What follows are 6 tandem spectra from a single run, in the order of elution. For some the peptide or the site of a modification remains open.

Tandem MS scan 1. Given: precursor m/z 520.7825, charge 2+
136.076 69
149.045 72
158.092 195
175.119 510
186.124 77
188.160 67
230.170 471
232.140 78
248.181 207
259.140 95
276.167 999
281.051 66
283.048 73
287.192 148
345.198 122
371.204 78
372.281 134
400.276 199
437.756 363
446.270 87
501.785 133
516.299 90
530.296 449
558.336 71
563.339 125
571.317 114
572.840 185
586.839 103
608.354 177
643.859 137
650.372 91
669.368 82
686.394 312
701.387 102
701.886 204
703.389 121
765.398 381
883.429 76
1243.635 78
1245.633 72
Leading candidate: (tmt)-GLYSDTR
Certainty: 0.85
Next best: n/a
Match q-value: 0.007
Annotation:
y2	276.167
y1	175.119
cleaved tag	230.170
b5	765.398
b2	400.276
y1-NH3	158.092
b1	287.192
a2	372.281
b3	563.339
y2-NH3	259.140
b4	650.372
immonium Y	136.076

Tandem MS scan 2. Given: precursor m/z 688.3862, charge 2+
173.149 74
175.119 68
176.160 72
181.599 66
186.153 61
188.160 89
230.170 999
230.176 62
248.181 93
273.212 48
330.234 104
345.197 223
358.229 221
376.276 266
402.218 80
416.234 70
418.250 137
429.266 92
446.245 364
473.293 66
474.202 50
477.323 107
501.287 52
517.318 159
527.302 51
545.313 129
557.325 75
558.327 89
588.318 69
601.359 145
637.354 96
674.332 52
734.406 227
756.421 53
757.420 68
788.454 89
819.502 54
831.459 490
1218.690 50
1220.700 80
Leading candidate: (tmt)-DTVPPC(cam)TK(tmt)
Certainty: 0.98
Next best: n/a
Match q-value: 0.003
Annotation:
cleaved tag	230.170
y5	831.459
b2	446.245
y1	376.276
y4	734.406
b1	345.197
a3	517.318
a2	418.250
b3	545.313
y2	477.323
y3	637.354
y5 2+	416.234
b3-H2O	527.302

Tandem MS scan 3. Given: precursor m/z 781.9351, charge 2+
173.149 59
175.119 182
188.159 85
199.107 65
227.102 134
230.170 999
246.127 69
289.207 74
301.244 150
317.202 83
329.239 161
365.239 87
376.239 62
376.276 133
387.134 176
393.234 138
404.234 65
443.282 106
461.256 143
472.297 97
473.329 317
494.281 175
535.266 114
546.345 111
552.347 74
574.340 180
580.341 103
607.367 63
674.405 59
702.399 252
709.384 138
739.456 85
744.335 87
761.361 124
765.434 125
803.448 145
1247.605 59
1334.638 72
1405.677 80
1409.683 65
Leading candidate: (tmt)-LEVQC(cam)QAEK(tmt)
Certainty: 0.35
Next best: n/a
Annotation:
cleaved tag	230.170
y1	376.276
b2	472.297

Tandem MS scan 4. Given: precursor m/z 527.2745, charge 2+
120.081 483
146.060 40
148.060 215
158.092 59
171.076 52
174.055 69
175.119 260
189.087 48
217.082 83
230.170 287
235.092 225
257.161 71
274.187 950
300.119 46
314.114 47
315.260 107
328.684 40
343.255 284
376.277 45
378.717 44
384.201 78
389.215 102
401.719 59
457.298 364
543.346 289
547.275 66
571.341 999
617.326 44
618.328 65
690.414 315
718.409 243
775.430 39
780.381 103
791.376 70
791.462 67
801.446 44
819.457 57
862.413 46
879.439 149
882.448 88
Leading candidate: (tmt)-INNFTSE
Certainty: 0.90
Next best: n/a
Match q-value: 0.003
Annotation:
b3	571.341
immonium F	120.081
b2	457.298
a4	690.414
a3	543.346
cleaved tag	230.170
b1	343.255
b4	718.409
y2	235.092
y1	148.060
a1	315.260
y2-H2O	217.082
a5	791.462
b5	819.457
TS-H2O internal	171.076
TS internal	189.087
b5-H2O	801.446

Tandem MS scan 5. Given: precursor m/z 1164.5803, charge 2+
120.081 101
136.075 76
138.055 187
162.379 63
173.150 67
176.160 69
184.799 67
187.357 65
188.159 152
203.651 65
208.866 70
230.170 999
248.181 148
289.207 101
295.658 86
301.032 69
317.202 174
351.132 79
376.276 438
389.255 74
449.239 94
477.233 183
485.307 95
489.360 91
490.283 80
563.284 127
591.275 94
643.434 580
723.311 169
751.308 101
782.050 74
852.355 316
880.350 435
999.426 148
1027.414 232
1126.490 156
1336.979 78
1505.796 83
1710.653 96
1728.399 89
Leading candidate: (tmt)-SC(cam)NC(cam)EFVTEDLTPGLK(tmt)
Certainty: 0.95
Next best: n/a
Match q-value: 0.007
Annotation:
cleaved tag	230.170
y4	643.434
y1	376.276
b5	880.350
a5	852.355
b6	1027.414
b2	477.233
b1	317.202
a4	723.311
b7	1126.490
a6	999.426
a3	563.284
b4	751.308
a1	289.207
immonium F	120.081
b3	591.275
a2	449.239
y2	489.360

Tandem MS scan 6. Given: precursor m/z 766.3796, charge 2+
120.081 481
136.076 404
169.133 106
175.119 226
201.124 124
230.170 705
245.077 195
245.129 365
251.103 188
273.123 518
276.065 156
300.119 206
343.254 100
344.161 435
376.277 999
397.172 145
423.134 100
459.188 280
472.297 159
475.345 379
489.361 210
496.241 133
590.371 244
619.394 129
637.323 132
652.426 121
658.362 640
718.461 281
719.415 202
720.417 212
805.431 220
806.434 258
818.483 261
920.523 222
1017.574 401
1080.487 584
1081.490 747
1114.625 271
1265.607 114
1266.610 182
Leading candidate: (ac)-MDEPPSDVLAFLR
Certainty: 0.75
Next best: n/a
Annotation:
immonium F	120.081
y9	1017.574
y6	718.461
y10	1114.625
y1	175.119
y8	920.523
y5	619.394

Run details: In terms of species, the sample is from Rattus norvegicus. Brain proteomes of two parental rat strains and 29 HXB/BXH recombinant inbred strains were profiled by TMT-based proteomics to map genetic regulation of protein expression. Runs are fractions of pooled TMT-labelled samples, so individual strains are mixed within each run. Experimental condition: material: whole brain. The digest was prepared with trypsin. The fragmentation method was HCD, and the measurements were made on Orbitrap Fusion.